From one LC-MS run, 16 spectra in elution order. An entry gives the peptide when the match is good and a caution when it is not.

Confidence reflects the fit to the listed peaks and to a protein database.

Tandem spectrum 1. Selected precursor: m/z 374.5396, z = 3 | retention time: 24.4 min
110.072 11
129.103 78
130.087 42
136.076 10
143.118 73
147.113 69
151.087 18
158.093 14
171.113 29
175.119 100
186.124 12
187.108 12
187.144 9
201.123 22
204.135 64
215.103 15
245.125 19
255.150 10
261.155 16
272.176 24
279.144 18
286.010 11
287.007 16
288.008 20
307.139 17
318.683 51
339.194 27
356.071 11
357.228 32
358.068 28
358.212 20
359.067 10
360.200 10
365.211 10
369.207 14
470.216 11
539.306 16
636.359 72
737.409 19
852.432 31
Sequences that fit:
1. VAVDTPAH(+57.02)VR [70%]
Precursor neutral mass: 1120.597 Da
Explained peaks:
110.072 11 imm. H
129.103 78 ?
130.087 42 ?
136.076 10 ?
143.118 73 a2
147.113 69 ?
151.087 18 ?
158.093 14 y1-NH3
171.113 29 b2
175.119 100 y1
186.124 12 ?
187.108 12 internal VD-CO
187.144 9 ?
201.123 22 ?
204.135 64 ?
215.103 15 internal VD
245.125 19 ?
255.150 10 ?
261.155 16 ?
272.176 24 ?
279.144 18 ?
286.010 11 ?
287.007 16 ?
288.008 20 ?
307.139 17 ?
318.683 51 y5^2
339.194 27 ?
356.071 11 ?
357.228 32 ?
358.068 28 ?
358.212 20 ?
359.067 10 ?
360.200 10 y6-H2O^2
365.211 10 ?
369.207 14 y6^2
470.216 11 ?
539.306 16 y4
636.359 72 y5
737.409 19 y6
852.432 31 y7

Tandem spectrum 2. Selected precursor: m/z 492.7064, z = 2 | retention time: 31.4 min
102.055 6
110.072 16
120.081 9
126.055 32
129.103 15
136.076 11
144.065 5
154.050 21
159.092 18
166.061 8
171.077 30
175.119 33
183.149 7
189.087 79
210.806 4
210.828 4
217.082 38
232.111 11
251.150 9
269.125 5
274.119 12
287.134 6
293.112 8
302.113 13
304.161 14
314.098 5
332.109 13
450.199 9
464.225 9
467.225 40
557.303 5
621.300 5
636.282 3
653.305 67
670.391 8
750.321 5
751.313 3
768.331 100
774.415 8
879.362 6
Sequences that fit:
1. SEDWYER [99%]
Modified residues: none
Precursor mass error: -0.2 ppm
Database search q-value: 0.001
Precursor neutral mass: 983.398 Da
Order not shown by the fragments: S1-E2
Explained peaks:
102.055 6 imm. E
110.072 16 ?
120.081 9 ?
126.055 32 ?
129.103 15 ?
136.076 11 imm. Y
144.065 5 ?
154.050 21 ?
159.092 18 imm. W
166.061 8 ?
171.077 30 ?
175.119 33 y1
183.149 7 ?
189.087 79 a2
210.806 4 ?
210.828 4 ?
217.082 38 b2
232.111 11 ?
251.150 9 ?
269.125 5 ?
274.119 12 internal DW-CO
287.134 6 y2-NH3
293.112 8 internal YE
302.113 13 internal DW
304.161 14 y2
314.098 5 b3-H2O
332.109 13 b3
450.199 9 y3-NH3
464.225 9 ?
467.225 40 y3
557.303 5 ?
621.300 5 ?
636.282 3 y4-NH3
653.305 67 y4
670.391 8 ?
750.321 5 y5-H2O
751.313 3 y5-NH3
768.331 100 y5
774.415 8 ?
879.362 6 y6-H2O

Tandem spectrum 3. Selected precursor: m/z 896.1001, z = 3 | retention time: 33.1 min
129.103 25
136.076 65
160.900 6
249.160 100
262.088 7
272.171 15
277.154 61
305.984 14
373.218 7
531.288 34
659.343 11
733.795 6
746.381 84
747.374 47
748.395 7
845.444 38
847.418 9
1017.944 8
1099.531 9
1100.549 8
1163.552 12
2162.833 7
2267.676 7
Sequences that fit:
1. YIVEKDNKSDDLTGNM(+15.99)VSQGTTPR at M+2 [85%]
Modified residues: oxidation on M16
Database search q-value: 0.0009
Precursor neutral mass: 2685.278 Da (M+2 peak)
Order not shown by the fragments: Y1-I2, V3-D6, N7-T13, G14-M16, G20-T21, P23-R24
Explained peaks:
129.103 25 ?
136.076 65 imm. Y
160.900 6 ?
249.160 100 a2
262.088 7 internal NM(+15.99)
272.171 15 y2
277.154 61 b2
305.984 14 ?
373.218 7 y3
531.288 34 y5
659.343 11 y6
733.795 6 ?
746.381 84 y7
747.374 47 ?
748.395 7 b6
845.444 38 y8
847.418 9 ?
1017.944 8 y19-NH3^2
1099.531 9 ?
1100.549 8 ?
1163.552 12 y11
2162.833 7 ?
2267.676 7 ?

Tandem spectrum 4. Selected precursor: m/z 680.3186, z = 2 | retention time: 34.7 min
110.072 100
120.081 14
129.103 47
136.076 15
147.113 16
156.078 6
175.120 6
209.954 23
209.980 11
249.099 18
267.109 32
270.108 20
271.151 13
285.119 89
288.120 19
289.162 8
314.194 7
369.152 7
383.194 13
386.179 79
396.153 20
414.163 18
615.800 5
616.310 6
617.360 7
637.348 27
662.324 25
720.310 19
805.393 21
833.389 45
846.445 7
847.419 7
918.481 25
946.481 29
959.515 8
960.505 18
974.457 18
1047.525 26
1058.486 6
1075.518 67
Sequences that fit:
1. RNN(+0.98)GGYGIIEHE [99%]
Modified residues: deamidation on N3
Precursor mass error: +0.8 ppm
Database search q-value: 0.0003
Precursor neutral mass: 1358.623 Da
Order not shown by the fragments: R1-N2, G4-G7, H11-E12
Explained peaks:
110.072 100 imm. H
120.081 14 ?
129.103 47 ?
136.076 15 imm. Y
147.113 16 ?
156.078 6 ?
175.120 6 ?
209.954 23 ?
209.980 11 ?
249.099 18 ?
267.109 32 y2-H2O
270.108 20 ?
271.151 13 b2
285.119 89 y2
288.120 19 ?
289.162 8 ?
314.194 7 ?
369.152 7 b3-NH3
383.194 13 ?
386.179 79 b3
396.153 20 y3-H2O
414.163 18 y3
615.800 5 ?
616.310 6 ?
617.360 7 ?
637.348 27 ?
662.324 25 ?
720.310 19 b7
805.393 21 a8
833.389 45 b8
846.445 7 ?
847.419 7 ?
918.481 25 a9
946.481 29 b9
959.515 8 ?
960.505 18 ?
974.457 18 y9
1047.525 26 a10
1058.486 6 b10-NH3
1075.518 67 b10

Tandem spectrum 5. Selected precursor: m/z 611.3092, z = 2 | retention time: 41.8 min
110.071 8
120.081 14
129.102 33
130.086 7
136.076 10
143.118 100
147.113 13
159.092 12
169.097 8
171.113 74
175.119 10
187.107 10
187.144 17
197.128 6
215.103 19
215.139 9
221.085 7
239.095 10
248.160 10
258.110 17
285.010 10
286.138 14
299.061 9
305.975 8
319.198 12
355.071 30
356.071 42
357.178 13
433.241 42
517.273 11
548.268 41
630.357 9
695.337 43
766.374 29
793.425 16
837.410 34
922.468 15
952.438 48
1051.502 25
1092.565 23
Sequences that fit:
1. AVVDAAFN(+0.98)NATK [90%]
2. AVVDAAFNN(+0.98)ATK [10%]
Modified residues: deamidation on N8
Precursor mass error: +0.1 ppm
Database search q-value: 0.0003
Precursor neutral mass: 1220.604 Da
Order not shown by the fragments: A1-V2
Explained peaks, taking the likeliest candidate:
110.071 8 ?
120.081 14 imm. F
129.102 33 y1-H2O
130.086 7 y1-NH3
136.076 10 ?
143.118 100 a2
147.113 13 y1
159.092 12 ?
169.097 8 ?
171.113 74 b2
175.119 10 ?
187.107 10 internal VD-CO
187.144 17 ?
197.128 6 ?
215.103 19 internal VD
215.139 9 ?
221.085 7 ?
239.095 10 ?
248.160 10 y2
258.110 17 internal DAA
285.010 10 ?
286.138 14 internal VDA
299.061 9 ?
305.975 8 ?
319.198 12 y3
355.071 30 ?
356.071 42 ?
357.178 13 internal VDAA
433.241 42 y4
517.273 11 ?
548.268 41 y5
630.357 9 ?
695.337 43 y6
766.374 29 y7
793.425 16 ?
837.410 34 y8
922.468 15 ?
952.438 48 y9
1051.502 25 y10
1092.565 23 ?

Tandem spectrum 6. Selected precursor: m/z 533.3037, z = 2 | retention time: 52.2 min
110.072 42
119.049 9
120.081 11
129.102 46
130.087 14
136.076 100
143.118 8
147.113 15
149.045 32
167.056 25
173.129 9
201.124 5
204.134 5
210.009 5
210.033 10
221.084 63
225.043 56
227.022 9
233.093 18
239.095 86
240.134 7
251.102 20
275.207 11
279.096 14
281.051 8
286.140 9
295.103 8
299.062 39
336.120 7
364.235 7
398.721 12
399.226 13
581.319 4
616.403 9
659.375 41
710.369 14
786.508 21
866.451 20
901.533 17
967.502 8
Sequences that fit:
1. YDGLDLLKK at M+1 [99%]
Modified residues: none
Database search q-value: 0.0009
Precursor neutral mass: 1064.593 Da (M+1 peak)
Order not shown by the fragments: D5-L7
Explained peaks:
110.072 42 ?
119.049 9 ?
120.081 11 ?
129.102 46 y1-H2O
130.087 14 y1-NH3
136.076 100 imm. Y
143.118 8 ?
147.113 15 y1
149.045 32 ?
167.056 25 ?
173.129 9 ?
201.124 5 ?
204.134 5 ?
210.009 5 ?
210.033 10 ?
221.084 63 ?
225.043 56 ?
227.022 9 ?
233.093 18 ?
239.095 86 ?
240.134 7 ?
251.102 20 a2
275.207 11 y2
279.096 14 b2
281.051 8 ?
286.140 9 internal DGL
295.103 8 ?
299.062 39 ?
336.120 7 b3
364.235 7 ?
398.721 12 ?
399.226 13 internal GLDL
581.319 4 ?
616.403 9 y5
659.375 41 ?
710.369 14 ?
786.508 21 y7
866.451 20 ?
901.533 17 y8
967.502 8 ?

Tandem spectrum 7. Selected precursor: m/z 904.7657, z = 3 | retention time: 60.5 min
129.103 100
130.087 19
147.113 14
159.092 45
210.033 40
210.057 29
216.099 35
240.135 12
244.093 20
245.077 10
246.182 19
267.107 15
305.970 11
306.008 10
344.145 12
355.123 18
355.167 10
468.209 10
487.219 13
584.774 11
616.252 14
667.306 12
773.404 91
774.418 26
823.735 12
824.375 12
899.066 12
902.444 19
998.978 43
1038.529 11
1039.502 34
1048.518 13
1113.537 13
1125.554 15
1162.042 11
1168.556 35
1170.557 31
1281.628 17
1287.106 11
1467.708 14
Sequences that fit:
1. NEKDEVANSGSLWLEHEPSVDEVK at M+1 [99%]
Modified residues: none
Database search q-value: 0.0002
Precursor neutral mass: 2711.275 Da (M+1 peak)
Order not shown by the fragments: N1-E2, A7-L12, P18-E22
Explained peaks:
129.103 100 y1-H2O
130.087 19 y1-NH3
147.113 14 y1
159.092 45 imm. W
210.033 40 ?
210.057 29 ?
216.099 35 a2
240.135 12 ?
244.093 20 b2
245.077 10 internal DE
246.182 19 y2
267.107 15 internal EH
305.970 11 ?
306.008 10 ?
344.145 12 internal DEV
355.123 18 ?
355.167 10 b3-NH3
468.209 10 ?
487.219 13 b4
584.774 11 y10^2
616.252 14 b5
667.306 12 ?
773.404 91 y7
774.418 26 ?
823.735 12 ?
824.375 12 ?
899.066 12 ?
902.444 19 y8
998.978 43 y18^2
1038.529 11 ?
1039.502 34 y9
1048.518 13 y19^2
1113.537 13 ?
1125.554 15 ?
1162.042 11 y21-NH3^2
1168.556 35 y10
1170.557 31 y21^2
1281.628 17 y11
1287.106 11 ?
1467.708 14 y12

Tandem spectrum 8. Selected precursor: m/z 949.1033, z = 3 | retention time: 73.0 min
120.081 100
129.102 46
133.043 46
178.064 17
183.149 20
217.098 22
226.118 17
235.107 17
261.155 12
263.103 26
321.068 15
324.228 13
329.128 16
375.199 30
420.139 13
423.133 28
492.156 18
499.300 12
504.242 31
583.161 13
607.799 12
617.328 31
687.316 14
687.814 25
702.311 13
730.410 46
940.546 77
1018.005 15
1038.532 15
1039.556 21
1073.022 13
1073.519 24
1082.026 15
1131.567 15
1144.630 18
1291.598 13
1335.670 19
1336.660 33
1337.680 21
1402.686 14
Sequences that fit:
1. FDC(+57.02)C(+57.02)VQTEEGSKEEGFPILLENNK at M+2 [60%]
2. FDC(+57.02)C(+57.02)VQ(+0.98)TEEGSKEEGFPILLENNK at M+1 [30%]
Precursor neutral mass: 2844.288 Da (M+2 peak)
Explained peaks, taking the likeliest candidate:
120.081 100 imm. F
129.102 46 y1-H2O
133.043 46 imm. C(cam)
178.064 17 ?
183.149 20 ?
217.098 22 ?
226.118 17 ?
235.107 17 a2
261.155 12 y2
263.103 26 b2
321.068 15 internal C(+57.02)C(+57.02)
324.228 13 internal PIL
329.128 16 ?
375.199 30 y3
420.139 13 internal C(+57.02)C(+57.02)V
423.133 28 b3
492.156 18 ?
499.300 12 ?
504.242 31 y4
583.161 13 b4
607.799 12 ?
617.328 31 y5
687.316 14 ?
687.814 25 ?
702.311 13 ?
730.410 46 y6
940.546 77 y8
1018.005 15 ?
1038.532 15 ?
1039.556 21 ?
1073.022 13 y19-NH3^2
1073.519 24 y19-NH3^2 M+1
1082.026 15 ?
1131.567 15 ?
1144.630 18 y10
1291.598 13 ?
1335.670 19 ?
1336.660 33 ?
1337.680 21 ?
1402.686 14 ?

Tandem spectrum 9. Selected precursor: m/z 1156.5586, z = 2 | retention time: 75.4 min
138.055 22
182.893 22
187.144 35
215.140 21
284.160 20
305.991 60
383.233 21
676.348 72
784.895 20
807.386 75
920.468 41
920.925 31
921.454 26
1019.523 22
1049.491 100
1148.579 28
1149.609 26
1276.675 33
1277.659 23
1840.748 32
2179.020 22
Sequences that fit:
1. TISVAC(+57.02)C(+57.02)QDKEVLMAVEMAR at M+1 [85%]
Modified residues: carbamidomethylation on C6 and carbamidomethylation on C7
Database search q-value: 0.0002
Precursor neutral mass: 2311.103 Da (M+1 peak)
Order not shown by the fragments: T1-I2, S3-D9, E11-V12, A15-R20
Explained peaks:
138.055 22 ?
182.893 22 ?
187.144 35 a2
215.140 21 b2
284.160 20 b3-H2O
305.991 60 ?
383.233 21 b4-H2O
676.348 72 y6
784.895 20 ?
807.386 75 y7
920.468 41 y8
920.925 31 ?
921.454 26 ?
1019.523 22 ?
1049.491 100 ?
1148.579 28 y10
1149.609 26 ?
1276.675 33 y11
1277.659 23 ?
1840.748 32 ?
2179.020 22 ?

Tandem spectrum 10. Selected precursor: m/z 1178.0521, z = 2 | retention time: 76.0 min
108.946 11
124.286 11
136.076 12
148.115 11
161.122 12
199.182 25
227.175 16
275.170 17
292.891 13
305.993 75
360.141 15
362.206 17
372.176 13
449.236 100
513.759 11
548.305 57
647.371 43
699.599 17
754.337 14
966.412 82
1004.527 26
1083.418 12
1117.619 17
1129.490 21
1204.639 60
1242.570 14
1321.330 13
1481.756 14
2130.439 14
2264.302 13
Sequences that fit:
1. LIEEN(+0.98)NC(+57.02)NYSIDEIVVSSGAK [50%]
2. LIEENN(+0.98)C(+57.02)NYSIDEIVVSSGAK [35%]
Precursor neutral mass: 2354.090 Da
Explained peaks, taking the likeliest candidate:
108.946 11 ?
124.286 11 ?
136.076 12 imm. Y
148.115 11 ?
161.122 12 ?
199.182 25 a2
227.175 16 b2
275.170 17 y3
292.891 13 ?
305.993 75 ?
360.141 15 ?
362.206 17 y4
372.176 13 internal IEE
449.236 100 y5
513.759 11 ?
548.305 57 y6
647.371 43 y7
699.599 17 ?
754.337 14 ?
966.412 82 ?
1004.527 26 y10
1083.418 12 ?
1117.619 17 y11
1129.490 21 ?
1204.639 60 y12
1242.570 14 ?
1321.330 13 ?
1481.756 14 y14
2130.439 14 ?
2264.302 13 ?

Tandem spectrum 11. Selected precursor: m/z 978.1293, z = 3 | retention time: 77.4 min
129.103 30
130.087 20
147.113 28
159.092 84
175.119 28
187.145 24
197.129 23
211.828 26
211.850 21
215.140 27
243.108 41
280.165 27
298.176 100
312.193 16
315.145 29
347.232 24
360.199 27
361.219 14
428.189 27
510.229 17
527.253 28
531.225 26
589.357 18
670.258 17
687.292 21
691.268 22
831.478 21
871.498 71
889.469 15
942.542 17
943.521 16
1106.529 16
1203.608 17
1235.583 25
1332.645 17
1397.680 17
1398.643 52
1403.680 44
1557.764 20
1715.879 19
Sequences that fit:
1. NQNAVC(+57.02)PM(+15.99)TNAPTLAEDEQLEELSIK at M+1 [85%]
Modified residues: carbamidomethylation on C6 and oxidation on M8
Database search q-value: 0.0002
Precursor neutral mass: 2931.366 Da (M+1 peak)
Order not shown by the fragments: N1-Q2, N3-A4, P7-L14, D17-Q19, L20-E21, E22-L23, S24-I25
Explained peaks:
129.103 30 y1-H2O
130.087 20 y1-NH3
147.113 28 y1
159.092 84 ?
175.119 28 ?
187.145 24 ?
197.129 23 ?
211.828 26 ?
211.850 21 ?
215.140 27 ?
243.108 41 b2
280.165 27 ?
298.176 100 ?
312.193 16 internal PTL
315.145 29 ?
347.232 24 y3
360.199 27 ?
361.219 14 ?
428.189 27 b4
510.229 17 b5-NH3
527.253 28 b5
531.225 26 internal PM(+15.99)TNA
589.357 18 y5
670.258 17 b6-NH3
687.292 21 b6
691.268 22 ?
831.478 21 y7
871.498 71 ?
889.469 15 ?
942.542 17 ?
943.521 16 ?
1106.529 16 ?
1203.608 17 y10
1235.583 25 ?
1332.645 17 y11
1397.680 17 ?
1398.643 52 ?
1403.680 44 y12
1557.764 20 ?
1715.879 19 ?

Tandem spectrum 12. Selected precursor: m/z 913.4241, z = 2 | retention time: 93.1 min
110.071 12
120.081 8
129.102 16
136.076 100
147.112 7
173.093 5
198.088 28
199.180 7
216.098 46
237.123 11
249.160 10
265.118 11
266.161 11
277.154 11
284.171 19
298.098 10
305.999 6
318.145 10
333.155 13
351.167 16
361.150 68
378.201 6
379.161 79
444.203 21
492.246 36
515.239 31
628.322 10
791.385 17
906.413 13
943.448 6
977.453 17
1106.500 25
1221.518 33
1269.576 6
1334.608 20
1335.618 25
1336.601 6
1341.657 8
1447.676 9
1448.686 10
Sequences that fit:
1. (+43.01)-ATYLIDEADYIAC(+57.02)HK [90%]
Modified residues: carbamylation on the N-terminus and carbamidomethylation on C13
Precursor mass error: -0.9 ppm
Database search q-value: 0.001
Precursor neutral mass: 1824.834 Da
Order not shown by the fragments: A1-T2
Explained peaks:
110.071 12 imm. H
120.081 8 ?
129.102 16 y1-H2O
136.076 100 imm. Y
147.112 7 y1
173.093 5 ?
198.088 28 b2-H2O
199.180 7 ?
216.098 46 b2
237.123 11 internal TY-CO
249.160 10 internal YL-CO
265.118 11 internal TY
266.161 11 y2-H2O
277.154 11 internal YL
284.171 19 y2
298.098 10 internal C(+57.02)H
305.999 6 ?
318.145 10 ?
333.155 13 ?
351.167 16 a3
361.150 68 b3-H2O
378.201 6 internal TYL
379.161 79 b3
444.203 21 y3
492.246 36 b4
515.239 31 y4
628.322 10 y5
791.385 17 y6
906.413 13 y7
943.448 6 ?
977.453 17 y8
1106.500 25 y9
1221.518 33 y10
1269.576 6 ?
1334.608 20 y11
1335.618 25 y11 M+1
1336.601 6 ?
1341.657 8 ?
1447.676 9 y12
1448.686 10 y12 M+1

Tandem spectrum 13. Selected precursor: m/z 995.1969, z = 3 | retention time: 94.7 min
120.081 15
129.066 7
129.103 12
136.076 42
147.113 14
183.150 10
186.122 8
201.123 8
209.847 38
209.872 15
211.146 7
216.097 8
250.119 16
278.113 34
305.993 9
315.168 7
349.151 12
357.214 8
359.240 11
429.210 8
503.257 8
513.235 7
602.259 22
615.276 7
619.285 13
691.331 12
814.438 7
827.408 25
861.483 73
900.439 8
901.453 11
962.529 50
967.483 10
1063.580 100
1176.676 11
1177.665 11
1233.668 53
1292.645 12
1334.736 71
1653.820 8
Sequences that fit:
1. NYAGNVSLVTVTGASNVTGITTPIYEIAR at M+2 [85%]
Modified residues: none
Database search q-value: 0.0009
Precursor neutral mass: 2982.569 Da (M+2 peak)
Order not shown by the fragments: N1-Y2, G4-V6, S7-V17, P23-E26, I27-R29
Explained peaks:
120.081 15 ?
129.066 7 internal AG
129.103 12 ?
136.076 42 imm. Y
147.113 14 ?
183.150 10 internal PI-CO
186.122 8 ?
201.123 8 internal SL
209.847 38 ?
209.872 15 ?
211.146 7 internal PI
216.097 8 internal GAS
250.119 16 a2
278.113 34 b2
305.993 9 ?
315.168 7 internal NVT
349.151 12 b3
357.214 8 ?
359.240 11 y3
429.210 8 ?
503.257 8 ?
513.235 7 ?
602.259 22 b6-NH3
615.276 7 ?
619.285 13 b6
691.331 12 ?
814.438 7 ?
827.408 25 ?
861.483 73 y7
900.439 8 ?
901.453 11 b9-NH3
962.529 50 y8
967.483 10 ?
1063.580 100 y9
1176.676 11 y10
1177.665 11 ?
1233.668 53 y11
1292.645 12 ?
1334.736 71 y12
1653.820 8 ?

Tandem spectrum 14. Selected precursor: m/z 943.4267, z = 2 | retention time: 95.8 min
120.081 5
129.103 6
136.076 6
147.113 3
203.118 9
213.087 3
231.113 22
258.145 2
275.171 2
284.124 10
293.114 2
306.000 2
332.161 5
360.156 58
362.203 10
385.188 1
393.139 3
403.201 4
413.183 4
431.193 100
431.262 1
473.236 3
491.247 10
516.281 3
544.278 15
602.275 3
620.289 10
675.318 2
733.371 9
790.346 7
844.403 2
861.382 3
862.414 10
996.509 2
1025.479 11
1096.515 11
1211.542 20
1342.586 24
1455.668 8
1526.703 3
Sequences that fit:
1. (+26.02)-FGEALMDAYELEESQK [90%]
Modified residues: an acetaldehyde adduct on the N-terminus
Precursor mass error: -3.3 ppm
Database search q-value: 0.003
Precursor neutral mass: 1884.839 Da
Order not shown by the fragments: F1-G2
Explained peaks:
120.081 5 imm. F
129.103 6 y1-H2O
136.076 6 imm. Y
147.113 3 y1
203.118 9 a2
213.087 3 ?
231.113 22 b2
258.145 2 y2-NH3
275.171 2 y2
284.124 10 ?
293.114 2 internal YE
306.000 2 ?
332.161 5 a3
360.156 58 b3
362.203 10 y3
385.188 1 ?
393.139 3 ?
403.201 4 a4
413.183 4 b4-H2O
431.193 100 b4
431.262 1 ?
473.236 3 y4-H2O
491.247 10 y4
516.281 3 a5
544.278 15 b5
602.275 3 y5-H2O
620.289 10 y5
675.318 2 b6
733.371 9 y6
790.346 7 b7
844.403 2 y7-H2O
861.382 3 b8
862.414 10 y7
996.509 2 ?
1025.479 11 y8
1096.515 11 y9
1211.542 20 y10
1342.586 24 y11
1455.668 8 y12
1526.703 3 y13

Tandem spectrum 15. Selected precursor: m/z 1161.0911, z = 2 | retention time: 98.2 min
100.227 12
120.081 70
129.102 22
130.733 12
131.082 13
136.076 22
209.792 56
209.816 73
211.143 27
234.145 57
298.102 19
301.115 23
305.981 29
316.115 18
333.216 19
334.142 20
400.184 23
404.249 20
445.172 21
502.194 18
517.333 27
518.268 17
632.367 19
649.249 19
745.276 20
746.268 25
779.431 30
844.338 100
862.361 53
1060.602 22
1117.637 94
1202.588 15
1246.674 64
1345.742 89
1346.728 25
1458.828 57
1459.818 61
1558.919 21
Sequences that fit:
1. EGEFGENVIVEGPLAFDLAVSK at M+1 [99%]
Modified residues: none
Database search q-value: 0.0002
Precursor neutral mass: 2320.168 Da (M+1 peak)
Order not shown by the fragments: E1-E3, F4-E6, N7-V8, P13-A15, S21-K22
Explained peaks:
100.227 12 ?
120.081 70 imm. F
129.102 22 y1-H2O
130.733 12 ?
131.082 13 ?
136.076 22 ?
209.792 56 ?
209.816 73 ?
211.143 27 internal PL
234.145 57 y2
298.102 19 b3-H2O
301.115 23 internal GEN
305.981 29 ?
316.115 18 b3
333.216 19 y3
334.142 20 internal GEF
400.184 23 internal GENV
404.249 20 y4
445.172 21 b4-H2O
502.194 18 b5-H2O
517.333 27 y5
518.268 17 ?
632.367 19 y6
649.249 19 b6
745.276 20 b7-H2O
746.268 25 b7-NH3
779.431 30 y7
844.338 100 b8-H2O
862.361 53 b8
1060.602 22 y10
1117.637 94 y11
1202.588 15 ?
1246.674 64 y12
1345.742 89 y13
1346.728 25 ?
1458.828 57 y14
1459.818 61 ?
1558.919 21 ?

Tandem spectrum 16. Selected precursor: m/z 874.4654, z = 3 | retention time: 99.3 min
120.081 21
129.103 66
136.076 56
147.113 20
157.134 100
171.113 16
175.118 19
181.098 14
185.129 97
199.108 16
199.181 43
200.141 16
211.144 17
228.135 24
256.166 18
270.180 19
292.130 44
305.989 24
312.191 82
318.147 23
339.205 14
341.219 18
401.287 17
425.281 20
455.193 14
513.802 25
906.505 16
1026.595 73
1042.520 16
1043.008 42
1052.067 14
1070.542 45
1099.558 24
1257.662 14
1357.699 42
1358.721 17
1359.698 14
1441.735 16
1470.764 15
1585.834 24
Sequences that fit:
1. ALATYYQLINLTDDPDLK(+57.02)DILR [30%]
Precursor neutral mass: 2620.374 Da
Explained peaks:
120.081 21 ?
129.103 66 ?
136.076 56 imm. Y
147.113 20 ?
157.134 100 a2
171.113 16 ?
175.118 19 y1
181.098 14 ?
185.129 97 b2
199.108 16 ?
199.181 43 ?
200.141 16 ?
211.144 17 ?
228.135 24 ?
256.166 18 b3
270.180 19 ?
292.130 44 ?
305.989 24 ?
312.191 82 ?
318.147 23 ?
339.205 14 b4-H2O
341.219 18 internal LIN
401.287 17 y3
425.281 20 ?
455.193 14 internal YYQ
513.802 25 y8^2
906.505 16 ?
1026.595 73 y8
1042.520 16 ?
1043.008 42 ?
1052.067 14 ?
1070.542 45 ?
1099.558 24 ?
1257.662 14 ?
1357.699 42 y11
1358.721 17 ?
1359.698 14 ?
1441.735 16 ?
1470.764 15 ?
1585.834 24 ?

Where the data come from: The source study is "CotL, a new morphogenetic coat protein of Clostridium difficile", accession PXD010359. Sample origin: Clostridioides difficile 630. The study characterises CotL, a spore coat protein of Clostridioides difficile needed for assembly of the spore coat and exosporium. Shotgun proteomics of purified spores was used to identify spore proteins. Only one run, from strain 630 spores, is deposited here. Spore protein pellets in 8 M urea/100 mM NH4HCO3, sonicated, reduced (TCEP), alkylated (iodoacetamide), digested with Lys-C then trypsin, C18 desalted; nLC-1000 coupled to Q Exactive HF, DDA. Recorded for this sample: strain: 630; material: spores; extract: total spore proteins, urea 8 M. Cleavage enzyme: trypsin. MS2 spectra: HCD, acquired on Q Exactive HF.